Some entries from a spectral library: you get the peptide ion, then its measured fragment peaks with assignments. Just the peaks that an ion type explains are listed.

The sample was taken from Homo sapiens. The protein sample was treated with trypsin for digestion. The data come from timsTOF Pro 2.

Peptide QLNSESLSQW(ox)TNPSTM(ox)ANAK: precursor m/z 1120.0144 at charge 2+
546.2330	10	internal QW(ox)TN
550.2620	28	y5
572.2720	18	b5
651.3140	11	y6
659.2990	27	b6
738.3460	27	y7
754.3740	21	b7-H2O
755.3510	37	b7-NH3
772.3740	18	b7
825.3740	17	y15-H2O++
835.3900	100	y8
949.4380	17	y9
969.4620	25	b9-H2O
987.4710	32	b9
1050.5040	16	y10
1111.0310	27	precursor-H2O++
1234.5510	18	y11-H2O
1235.5530	65	y11-NH3
1273.5640	14	b11-NH3
1380.6281	30	y12
1404.6530	10	b12
1467.6730	21	y13
P(correct): 0.90